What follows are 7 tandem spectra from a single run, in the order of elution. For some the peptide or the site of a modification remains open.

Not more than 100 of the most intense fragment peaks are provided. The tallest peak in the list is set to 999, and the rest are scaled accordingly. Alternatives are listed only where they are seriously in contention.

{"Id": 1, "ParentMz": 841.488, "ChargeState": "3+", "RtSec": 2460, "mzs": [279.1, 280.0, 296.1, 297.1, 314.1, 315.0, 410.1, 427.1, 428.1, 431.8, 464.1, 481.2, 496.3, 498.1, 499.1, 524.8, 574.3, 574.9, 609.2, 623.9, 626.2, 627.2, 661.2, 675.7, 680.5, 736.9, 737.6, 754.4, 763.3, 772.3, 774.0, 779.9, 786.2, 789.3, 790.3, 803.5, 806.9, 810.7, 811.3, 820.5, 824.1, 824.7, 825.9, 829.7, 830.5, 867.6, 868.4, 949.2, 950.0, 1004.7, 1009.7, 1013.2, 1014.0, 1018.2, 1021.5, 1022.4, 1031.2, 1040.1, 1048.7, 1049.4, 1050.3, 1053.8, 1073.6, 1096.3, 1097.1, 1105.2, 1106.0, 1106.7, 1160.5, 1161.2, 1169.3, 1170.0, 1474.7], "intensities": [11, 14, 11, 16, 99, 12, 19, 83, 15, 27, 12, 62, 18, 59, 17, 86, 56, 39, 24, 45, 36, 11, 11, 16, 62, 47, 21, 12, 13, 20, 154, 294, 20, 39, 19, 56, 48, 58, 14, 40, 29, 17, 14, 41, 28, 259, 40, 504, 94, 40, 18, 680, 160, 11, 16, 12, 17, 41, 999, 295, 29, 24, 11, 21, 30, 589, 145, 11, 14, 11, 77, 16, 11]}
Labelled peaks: {"1048.7": "y5 or y14²⁺", "1013.2": "y13²⁺", "1105.2": "y15²⁺", "949.2": "y12²⁺", "779.9": "y16³⁺", "867.6": "y11²⁺", "774.0": "y16-H2O³⁺", "314.1": "b3", "524.8": "y5²⁺", "427.1": "b4", "1169.3": "y16²⁺", "680.5": "y8²⁺", "481.2": "b5-NH3", "498.1": "b5", "810.7": "y10²⁺", "574.3": "y6²⁺", "803.5": "y17³⁺", "736.9": "y9²⁺", "623.9": "y7²⁺", "789.3": "b7", "626.2": "b6", "431.8": "y3²⁺", "609.2": "b6-NH3", "1096.3": "y15-H2O²⁺", "790.3": "b7 13C", "499.1": "b5 13C", "428.1": "b4 13C", "627.2": "b6 13C"}
Best match: NAQLAQYNFILVVGEK(+229.16)EK(+229.16) (prob. 99%)
Chemical formula: C110[13C]8H190N26[15N]2O32
Monoisotopic mass: 2521.4310 Da
Share of listed intensity explained: 74%
Precursor neutral mass: 2521.442 Da

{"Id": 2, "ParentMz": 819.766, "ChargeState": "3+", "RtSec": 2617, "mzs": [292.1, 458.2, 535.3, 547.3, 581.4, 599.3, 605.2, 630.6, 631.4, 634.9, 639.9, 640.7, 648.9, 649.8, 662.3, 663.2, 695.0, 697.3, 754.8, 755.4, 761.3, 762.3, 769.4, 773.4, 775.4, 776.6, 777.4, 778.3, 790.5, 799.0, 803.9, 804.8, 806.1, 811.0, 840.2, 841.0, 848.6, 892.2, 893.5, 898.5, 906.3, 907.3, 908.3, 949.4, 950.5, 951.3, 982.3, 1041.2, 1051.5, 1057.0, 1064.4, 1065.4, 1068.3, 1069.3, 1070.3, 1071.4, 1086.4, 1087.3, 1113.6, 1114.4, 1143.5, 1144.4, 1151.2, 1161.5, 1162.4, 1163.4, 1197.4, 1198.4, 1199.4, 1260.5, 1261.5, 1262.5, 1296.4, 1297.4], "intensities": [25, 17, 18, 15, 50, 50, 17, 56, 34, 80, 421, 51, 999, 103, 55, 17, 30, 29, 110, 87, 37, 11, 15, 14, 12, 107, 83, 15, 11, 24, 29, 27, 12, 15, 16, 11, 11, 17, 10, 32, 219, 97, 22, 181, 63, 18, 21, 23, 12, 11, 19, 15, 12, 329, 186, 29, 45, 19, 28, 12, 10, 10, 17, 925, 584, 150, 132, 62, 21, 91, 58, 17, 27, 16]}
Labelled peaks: {"648.9": "b9²⁺", "1161.5": "y11", "1162.4": "y11 13C", "639.9": "b9-H2O²⁺", "949.4": "y9", "1197.4": "b8", "754.8": "b11²⁺", "1260.5": "y12", "950.5": "y9 13C", "1198.4": "b8 13C", "1261.5": "y12 13C", "662.3": "y6", "581.4": "y11²⁺", "599.3": "b8²⁺", "761.3": "y7", "898.5": "b14²⁺", "697.3": "b10²⁺", "1113.6": "b18²⁺", "1296.4": "b9", "663.2": "y6 13C", "1297.4": "b9 13C", "762.3": "y7 13C"}
Best match: SVMTEEYK(+229.16)VPDGMVGFIIGR (prob. 99%)
Chemical formula: C107[13C]4H178N25[15N]O32S2
Monoisotopic mass: 2456.2646 Da
Share of listed intensity explained: 64%
Precursor neutral mass: 2456.276 Da

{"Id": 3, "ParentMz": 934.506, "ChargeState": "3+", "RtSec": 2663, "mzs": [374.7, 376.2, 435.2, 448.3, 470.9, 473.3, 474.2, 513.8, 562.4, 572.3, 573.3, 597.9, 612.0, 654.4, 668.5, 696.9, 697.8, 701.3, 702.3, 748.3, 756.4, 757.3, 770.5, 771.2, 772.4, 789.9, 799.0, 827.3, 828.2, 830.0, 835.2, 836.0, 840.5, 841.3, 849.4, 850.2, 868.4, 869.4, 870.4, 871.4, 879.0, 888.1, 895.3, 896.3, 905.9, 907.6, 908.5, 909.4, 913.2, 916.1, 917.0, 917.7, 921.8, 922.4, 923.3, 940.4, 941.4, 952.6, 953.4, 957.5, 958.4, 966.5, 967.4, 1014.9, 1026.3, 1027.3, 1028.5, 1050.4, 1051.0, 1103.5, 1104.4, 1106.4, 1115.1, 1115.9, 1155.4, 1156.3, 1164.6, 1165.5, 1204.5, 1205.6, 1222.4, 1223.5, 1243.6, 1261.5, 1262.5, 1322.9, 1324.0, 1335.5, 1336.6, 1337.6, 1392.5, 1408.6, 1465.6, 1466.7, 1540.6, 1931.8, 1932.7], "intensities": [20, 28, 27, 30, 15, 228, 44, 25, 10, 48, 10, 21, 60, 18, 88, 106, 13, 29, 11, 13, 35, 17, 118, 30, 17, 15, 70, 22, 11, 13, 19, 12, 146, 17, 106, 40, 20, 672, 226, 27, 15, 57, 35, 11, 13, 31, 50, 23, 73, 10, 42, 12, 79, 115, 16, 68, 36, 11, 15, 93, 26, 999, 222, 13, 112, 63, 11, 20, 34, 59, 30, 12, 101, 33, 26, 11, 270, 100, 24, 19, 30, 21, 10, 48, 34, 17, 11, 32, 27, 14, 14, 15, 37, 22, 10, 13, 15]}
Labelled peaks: {"966.5": "b16²⁺", "869.4": "y6", "1164.6": "b20²⁺", "473.3": "y2", "870.4": "y6 13C", "770.5": "b12²⁺", "922.4": "y7-H2O or b15-H2O²⁺", "1115.1": "y19-H2O²⁺ or b19²⁺", "668.5": "b10²⁺", "940.4": "y7", "1103.5": "y8", "888.1": "y15²⁺", "572.3": "y3", "1261.5": "y10", "474.2": "y2 13C", "1465.6": "y12", "941.4": "y7 13C", "1262.5": "y10 13C", "1051.0": "b18²⁺", "1104.4": "y8 13C", "701.3": "y4", "376.2": "y1", "435.2": "y6²⁺", "1466.7": "y12 13C", "702.3": "y4 13C", "573.3": "y3 13C"}
Best match: (+229.16)-LN(-17.03)DGHFMPVLGFGTYAPAEVPK(+229.16) (prob. 35%)
Precursor neutral mass: 2800.496 Da

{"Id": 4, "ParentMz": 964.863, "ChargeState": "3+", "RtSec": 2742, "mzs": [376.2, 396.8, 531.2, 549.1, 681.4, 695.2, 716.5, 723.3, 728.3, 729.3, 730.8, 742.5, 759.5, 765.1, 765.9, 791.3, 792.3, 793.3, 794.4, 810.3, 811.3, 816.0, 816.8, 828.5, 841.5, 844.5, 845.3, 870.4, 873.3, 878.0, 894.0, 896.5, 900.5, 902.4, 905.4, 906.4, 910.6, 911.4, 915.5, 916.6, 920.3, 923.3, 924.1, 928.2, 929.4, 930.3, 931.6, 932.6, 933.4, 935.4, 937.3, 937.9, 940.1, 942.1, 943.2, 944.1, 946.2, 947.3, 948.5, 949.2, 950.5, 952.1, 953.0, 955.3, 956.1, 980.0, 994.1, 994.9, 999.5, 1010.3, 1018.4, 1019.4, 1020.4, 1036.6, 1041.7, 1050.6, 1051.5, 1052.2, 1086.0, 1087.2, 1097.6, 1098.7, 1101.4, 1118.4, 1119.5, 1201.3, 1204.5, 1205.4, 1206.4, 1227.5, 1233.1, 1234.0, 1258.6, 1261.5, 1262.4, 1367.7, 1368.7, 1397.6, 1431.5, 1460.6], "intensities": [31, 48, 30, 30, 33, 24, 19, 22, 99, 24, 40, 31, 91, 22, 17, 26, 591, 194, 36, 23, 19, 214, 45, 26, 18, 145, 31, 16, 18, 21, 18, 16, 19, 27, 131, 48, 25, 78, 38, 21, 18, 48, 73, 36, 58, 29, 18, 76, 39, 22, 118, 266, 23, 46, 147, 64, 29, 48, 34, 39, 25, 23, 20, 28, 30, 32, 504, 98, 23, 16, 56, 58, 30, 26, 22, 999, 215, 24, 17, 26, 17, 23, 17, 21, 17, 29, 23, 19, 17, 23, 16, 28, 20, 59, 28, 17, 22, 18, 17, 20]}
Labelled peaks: {"1050.6": "b14²⁺", "792.3": "y5", "994.1": "b13²⁺", "937.9": "b12²⁺", "816.0": "b10²⁺", "793.3": "y5 13C", "844.5": "b11²⁺ or y18³⁺", "905.4": "y6", "759.5": "b9²⁺", "1261.5": "y9", "1018.4": "y7", "906.4": "y6 13C", "376.2": "y1", "1262.4": "y9 13C", "955.3": "y15²⁺", "791.3": "a3", "695.2": "y4", "1204.5": "y8", "1205.4": "y8 13C"}
Best match: (+229.16)-MK(+229.16)TYDTYVGIGWLIPGM(+15.99)DK(+229.16) via the M+1 peak (prob. 90%); or (+229.16)-MK(+229.16)TYDTYVGIGWLIP(+15.99)GMDK(+229.16) via the M+1 peak (prob. 10%)
Chemical formula: C125[13C]12H214N25[15N]3O35S2
Monoisotopic mass: 2890.5581 Da
Share of listed intensity explained: 55%
Precursor neutral mass: 2891.567 Da (M+1 peak)

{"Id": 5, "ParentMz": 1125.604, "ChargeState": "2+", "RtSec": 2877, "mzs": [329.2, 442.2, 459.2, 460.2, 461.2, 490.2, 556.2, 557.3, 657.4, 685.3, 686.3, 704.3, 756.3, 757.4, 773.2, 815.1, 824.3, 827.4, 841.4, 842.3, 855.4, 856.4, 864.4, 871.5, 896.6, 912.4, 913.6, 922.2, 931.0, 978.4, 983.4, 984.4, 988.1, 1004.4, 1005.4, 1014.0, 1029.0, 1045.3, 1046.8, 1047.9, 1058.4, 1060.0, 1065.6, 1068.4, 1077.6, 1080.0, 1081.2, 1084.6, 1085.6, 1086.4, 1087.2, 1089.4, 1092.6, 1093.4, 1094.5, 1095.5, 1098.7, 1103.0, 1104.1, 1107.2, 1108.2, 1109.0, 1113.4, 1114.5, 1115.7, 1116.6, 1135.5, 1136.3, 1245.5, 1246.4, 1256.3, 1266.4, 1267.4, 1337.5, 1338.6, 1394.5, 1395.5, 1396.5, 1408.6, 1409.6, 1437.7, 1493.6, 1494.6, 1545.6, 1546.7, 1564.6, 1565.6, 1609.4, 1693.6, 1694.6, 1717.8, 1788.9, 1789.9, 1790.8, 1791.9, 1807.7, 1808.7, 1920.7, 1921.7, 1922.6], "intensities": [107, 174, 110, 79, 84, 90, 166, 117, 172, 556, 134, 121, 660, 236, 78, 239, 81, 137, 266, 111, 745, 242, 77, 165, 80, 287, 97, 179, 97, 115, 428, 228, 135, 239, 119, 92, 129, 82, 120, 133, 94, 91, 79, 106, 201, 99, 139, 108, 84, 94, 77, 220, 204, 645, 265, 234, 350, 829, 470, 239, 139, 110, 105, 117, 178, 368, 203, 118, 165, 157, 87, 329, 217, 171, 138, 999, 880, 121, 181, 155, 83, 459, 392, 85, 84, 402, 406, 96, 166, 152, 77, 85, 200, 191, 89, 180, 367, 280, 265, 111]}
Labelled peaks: {"1394.5": "y12", "1395.5": "y12 13C", "855.4": "b6", "756.3": "b5", "685.3": "b4", "1493.6": "y13", "983.4": "b8", "1565.6": "y14 13C", "1564.6": "y14", "1494.6": "y13 13C", "1266.4": "y10", "912.4": "b7", "1920.7": "y17", "841.4": "y7", "1921.7": "y17 13C", "856.4": "b6 13C", "1004.4": "y8", "757.4": "b5 13C", "984.4": "b8 13C", "1267.4": "y10 13C", "1135.5": "y9", "1408.6": "b11", "1807.7": "y16", "442.2": "b2", "1337.5": "y11", "1693.6": "y15", "556.2": "b3", "1245.5": "b10", "1246.4": "b10 13C", "1409.6": "b11 13C", "1694.6": "y15 13C", "1338.6": "y11 13C", "827.4": "a6", "704.3": "y6", "1005.4": "y8 13C", "1136.3": "y9 13C", "1114.5": "b9", "842.3": "y7 13C", "329.2": "b1", "913.6": "b7 13C", "931.0": "b15²⁺", "490.2": "y4", "1545.6": "b12", "1546.7": "b12 13C", "824.3": "y7-NH3", "773.2": "b12²⁺"}
Best match: (+229.16)-VLNEAVGAMMYHTITLTR via the M+1 peak (prob. 80%)
Precursor neutral mass: 2249.193 Da (M+1 peak)

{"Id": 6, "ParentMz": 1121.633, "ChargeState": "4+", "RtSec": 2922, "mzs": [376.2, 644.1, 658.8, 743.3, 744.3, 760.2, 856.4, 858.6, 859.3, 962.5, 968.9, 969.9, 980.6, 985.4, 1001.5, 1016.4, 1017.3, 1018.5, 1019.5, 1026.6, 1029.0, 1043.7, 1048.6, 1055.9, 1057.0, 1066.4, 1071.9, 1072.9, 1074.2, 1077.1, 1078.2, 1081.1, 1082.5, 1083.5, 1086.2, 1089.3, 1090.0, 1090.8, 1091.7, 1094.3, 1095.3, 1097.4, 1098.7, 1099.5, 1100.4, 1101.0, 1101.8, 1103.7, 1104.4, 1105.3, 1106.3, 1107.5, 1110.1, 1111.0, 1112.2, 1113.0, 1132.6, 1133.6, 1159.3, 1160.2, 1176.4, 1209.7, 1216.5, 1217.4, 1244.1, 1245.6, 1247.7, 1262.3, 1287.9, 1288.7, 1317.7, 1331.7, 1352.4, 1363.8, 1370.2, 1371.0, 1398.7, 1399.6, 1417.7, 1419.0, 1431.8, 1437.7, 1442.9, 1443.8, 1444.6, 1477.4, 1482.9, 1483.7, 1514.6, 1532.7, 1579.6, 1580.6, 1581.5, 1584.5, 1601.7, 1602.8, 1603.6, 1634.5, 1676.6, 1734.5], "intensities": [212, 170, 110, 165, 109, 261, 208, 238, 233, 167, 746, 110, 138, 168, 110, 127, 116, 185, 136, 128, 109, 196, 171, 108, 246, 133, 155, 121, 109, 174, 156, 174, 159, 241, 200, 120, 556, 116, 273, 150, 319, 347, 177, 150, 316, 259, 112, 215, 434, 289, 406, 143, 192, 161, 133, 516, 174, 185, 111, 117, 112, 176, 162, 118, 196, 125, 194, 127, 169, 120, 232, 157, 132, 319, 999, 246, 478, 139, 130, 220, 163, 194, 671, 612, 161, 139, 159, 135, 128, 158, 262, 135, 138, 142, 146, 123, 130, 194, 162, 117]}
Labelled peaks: {"1370.2": "b32³⁺", "968.9": "y21³⁺", "1090.0": "y24³⁺", "1579.6": "b12", "1083.5": "b18²⁺", "1317.7": "b10", "376.2": "y1", "856.4": "b6", "1132.6": "y6", "1287.9": "y18²⁺", "743.3": "b5", "1580.6": "b12 13C", "1352.4": "y19²⁺", "1417.7": "y9", "1262.3": "b19²⁺", "1016.4": "b7", "1245.6": "y7", "1159.3": "y15²⁺"}
Best match: (+229.16)-GQTQVLC(+57.02)TVTFDSLESGIK(+229.16)SDQVITAINGIK(+229.16)DK(+229.16) via the M+1 peak (prob. 70%)
Precursor neutral mass: 4482.503 Da (M+1 peak)

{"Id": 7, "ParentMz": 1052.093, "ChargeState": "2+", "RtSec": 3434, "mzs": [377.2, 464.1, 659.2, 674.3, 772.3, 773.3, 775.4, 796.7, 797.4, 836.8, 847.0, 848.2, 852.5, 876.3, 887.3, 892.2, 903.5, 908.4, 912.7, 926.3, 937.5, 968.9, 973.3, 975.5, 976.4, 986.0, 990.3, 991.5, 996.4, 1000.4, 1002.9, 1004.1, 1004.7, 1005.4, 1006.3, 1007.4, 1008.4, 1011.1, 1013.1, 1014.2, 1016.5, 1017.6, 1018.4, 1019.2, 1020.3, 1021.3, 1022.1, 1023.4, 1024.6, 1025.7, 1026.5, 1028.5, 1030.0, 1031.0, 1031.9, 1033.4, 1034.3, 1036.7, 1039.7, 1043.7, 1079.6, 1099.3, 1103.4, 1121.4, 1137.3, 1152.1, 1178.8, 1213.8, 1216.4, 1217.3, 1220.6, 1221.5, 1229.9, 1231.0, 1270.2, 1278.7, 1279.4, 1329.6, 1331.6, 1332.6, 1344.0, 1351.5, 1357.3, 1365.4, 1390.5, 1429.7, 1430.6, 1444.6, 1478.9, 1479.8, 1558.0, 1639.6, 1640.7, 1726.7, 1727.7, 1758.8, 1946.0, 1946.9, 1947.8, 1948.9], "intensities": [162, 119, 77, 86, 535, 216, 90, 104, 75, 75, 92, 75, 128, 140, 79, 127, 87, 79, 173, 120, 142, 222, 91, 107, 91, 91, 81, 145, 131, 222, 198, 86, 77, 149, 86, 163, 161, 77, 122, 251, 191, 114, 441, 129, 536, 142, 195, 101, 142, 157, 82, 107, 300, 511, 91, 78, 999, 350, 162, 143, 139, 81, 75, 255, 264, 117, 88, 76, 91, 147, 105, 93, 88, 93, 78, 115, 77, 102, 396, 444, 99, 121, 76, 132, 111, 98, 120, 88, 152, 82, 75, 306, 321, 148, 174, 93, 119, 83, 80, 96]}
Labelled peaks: {"772.3": "y7", "1331.6": "b10", "1640.7": "y15 13C", "1639.6": "y15", "1000.4": "y9", "773.3": "y7 13C", "1727.7": "y16 13C", "377.2": "b1", "1726.7": "y16", "876.3": "b6", "464.1": "b2", "1429.7": "y13", "973.3": "b7-NH3", "775.4": "b5", "1444.6": "b11", "674.3": "b4", "990.3": "b7", "887.3": "y8", "659.2": "y6", "1103.4": "b8"}
Best match: (+229.16)-FSPLTTNLIN(+0.98)LLAENGR (prob. 65%)
Precursor neutral mass: 2102.171 Da

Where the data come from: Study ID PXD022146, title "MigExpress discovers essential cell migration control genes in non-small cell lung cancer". Source organism: Homo sapiens. Recorded for this sample: material: cultured cells (cell lysate); medium: RPMI with 10% FBS. The proteins underwent trypsin digestion. These are CID spectra acquired on Orbitrap Fusion Lumos. The fragment scans are low resolution (about ±0.5 m/z).